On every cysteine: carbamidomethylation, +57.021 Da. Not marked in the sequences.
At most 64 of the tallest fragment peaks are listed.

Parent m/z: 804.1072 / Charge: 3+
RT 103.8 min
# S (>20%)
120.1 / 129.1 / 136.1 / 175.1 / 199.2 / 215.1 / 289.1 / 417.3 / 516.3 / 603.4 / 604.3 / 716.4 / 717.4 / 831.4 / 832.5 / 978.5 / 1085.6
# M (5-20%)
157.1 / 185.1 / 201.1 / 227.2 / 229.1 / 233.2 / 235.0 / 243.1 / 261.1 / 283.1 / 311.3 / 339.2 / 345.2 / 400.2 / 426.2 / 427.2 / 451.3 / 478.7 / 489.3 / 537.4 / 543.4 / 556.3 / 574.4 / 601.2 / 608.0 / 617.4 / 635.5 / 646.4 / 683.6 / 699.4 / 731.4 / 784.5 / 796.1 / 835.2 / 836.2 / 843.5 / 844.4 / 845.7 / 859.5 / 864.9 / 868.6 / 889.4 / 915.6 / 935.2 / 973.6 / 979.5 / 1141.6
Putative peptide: LIKPYLDIELAYFDLSVQNR (prob. 99%)
Molecular formula: C113H176N26O32
Precursor error: +2.2 ppm
Cleavages seen: 13 of 19
Precursor neutral mass: 2409.300 Da
Identified fragments: {"y1": 175.1, "y2": 289.1, "y3": 417.3, "y4": 516.3, "y5": 603.4, "y6": 716.4, "y7": 831.4, "y8": 978.5, "y9": 1141.6, "y13²⁺": 784.5, "b2": 227.2, "b7": 843.5, "b8²⁺": 478.7, "b9": 1085.6, "b9²⁺": 543.4, "b11²⁺": 635.5, "y1-H2O": 157.1, "y3-NH3": 400.2, "y6-NH3": 699.4, "a2": 199.2, "imm F": 120.1, "imm Y": 136.1, "y5 isotope": 604.3, "y6 isotope": 717.4, "y7 isotope": 832.5, "b7 isotope": 844.4, "y8 isotope": 979.5}

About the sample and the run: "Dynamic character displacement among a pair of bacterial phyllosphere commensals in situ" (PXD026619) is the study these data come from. The study's record names Rhizobium sp. Leaf68 and Sphingomonas sp. Leaf257. Protein cleavage by trypsin. Instrument used: Orbitrap Fusion. Fragmentation used: HCD. The fragment scans are low resolution (about ±0.5 m/z).